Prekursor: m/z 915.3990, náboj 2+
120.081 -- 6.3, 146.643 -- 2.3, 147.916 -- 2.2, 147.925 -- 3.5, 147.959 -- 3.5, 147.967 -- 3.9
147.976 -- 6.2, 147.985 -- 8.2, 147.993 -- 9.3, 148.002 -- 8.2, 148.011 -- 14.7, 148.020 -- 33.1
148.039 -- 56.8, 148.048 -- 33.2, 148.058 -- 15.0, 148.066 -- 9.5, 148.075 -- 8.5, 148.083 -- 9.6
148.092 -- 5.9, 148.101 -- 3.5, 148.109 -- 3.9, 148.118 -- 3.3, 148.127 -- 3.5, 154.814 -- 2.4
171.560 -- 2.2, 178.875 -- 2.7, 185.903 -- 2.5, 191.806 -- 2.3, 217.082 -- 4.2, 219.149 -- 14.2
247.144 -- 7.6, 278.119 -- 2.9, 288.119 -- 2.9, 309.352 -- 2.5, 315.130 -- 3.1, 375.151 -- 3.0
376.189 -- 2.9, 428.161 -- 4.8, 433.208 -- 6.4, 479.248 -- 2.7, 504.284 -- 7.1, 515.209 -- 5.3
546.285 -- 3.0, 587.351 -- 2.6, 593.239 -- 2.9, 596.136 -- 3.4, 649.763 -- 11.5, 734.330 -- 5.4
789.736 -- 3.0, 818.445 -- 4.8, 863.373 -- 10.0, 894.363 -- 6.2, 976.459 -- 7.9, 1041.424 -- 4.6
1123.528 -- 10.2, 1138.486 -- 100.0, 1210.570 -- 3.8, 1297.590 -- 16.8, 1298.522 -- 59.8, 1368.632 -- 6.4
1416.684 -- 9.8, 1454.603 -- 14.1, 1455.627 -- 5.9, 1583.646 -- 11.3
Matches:
  FVEGVC[+57.0215]PFC[+57.0215]GYEEAR[+10.0083], 99%
Chemical formula: C74[13C]6H114N16[15N]4O25S2; Error: +2.5 ppm; Share of listed intensity explained: 39%; Bonds covered: 8 of 14; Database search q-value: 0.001; Taxon: Homo sapiens; Neutral mass: 1828.783 Da
Peaks accounted for: 120.081 = immonium F; 219.149 = a2; 247.144 = b2; 376.189 = b3; 433.208 = b4; 649.763 = y10^2; 734.330 = y6; 894.363 = y7; 1041.424 = y8; 1138.486 = y9; 1298.522 = y10; 1454.603 = y12; 1583.646 = y13

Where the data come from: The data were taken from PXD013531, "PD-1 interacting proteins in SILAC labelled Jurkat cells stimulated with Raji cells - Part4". Sample species: Homo sapiens. Sample conditions: strain: Jurkat T cells with heavy-labelled Raji B cells; material: PD-1-OST affinity-purified complexes from cell lysate; extract: Strep-Tactin affinity purification. The proteins had been digested by trypsin. Run on Orbitrap Fusion Lumos. The software merged each recognised isotope cluster into one peak at charge 1.